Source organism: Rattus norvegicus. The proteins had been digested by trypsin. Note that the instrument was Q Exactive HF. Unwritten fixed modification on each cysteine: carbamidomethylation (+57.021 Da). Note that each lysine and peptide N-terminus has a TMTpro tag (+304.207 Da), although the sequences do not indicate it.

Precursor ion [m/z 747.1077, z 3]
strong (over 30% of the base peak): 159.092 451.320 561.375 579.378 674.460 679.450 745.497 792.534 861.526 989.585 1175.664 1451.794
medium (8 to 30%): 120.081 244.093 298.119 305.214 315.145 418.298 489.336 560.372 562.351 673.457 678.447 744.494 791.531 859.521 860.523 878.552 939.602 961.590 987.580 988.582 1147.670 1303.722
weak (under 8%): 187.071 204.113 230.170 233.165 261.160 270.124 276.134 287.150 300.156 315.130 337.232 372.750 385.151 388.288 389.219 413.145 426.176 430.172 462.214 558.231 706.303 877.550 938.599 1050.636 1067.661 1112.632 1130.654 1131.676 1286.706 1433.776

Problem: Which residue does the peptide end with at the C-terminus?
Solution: Lysine (K)

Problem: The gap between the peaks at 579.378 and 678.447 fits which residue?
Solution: Peak-to-peak difference 99.069; matches valine (V), residue mass 99.068.

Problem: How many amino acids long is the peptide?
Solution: Residues: 14.

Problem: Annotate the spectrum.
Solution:
- 451.320: y1 +K
- 579.378: y2 +Q
- 678.447: y3 +V
- 791.531: y4 +L
- 938.599: y5 +F
- 418.298: b1 +L
- 489.336: b2 +A
- 560.372: b3 +A
- 673.457: b4 +L
- 744.494: b5 +A
- 859.521: b6 +D
- 987.580: b7 +Q
- 562.351: y2-NH3
- 300.156: int LAD
- 315.130: int ADQ
- 389.219: int QFL
- 430.172: int DQW
- 462.214: int WQF
- 558.231: int DQWQ
- 120.081: Imm-F
- 159.092: Imm-W
- 305.214: tag ion

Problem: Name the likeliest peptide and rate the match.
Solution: LAALADQWQFLVQK, 0.99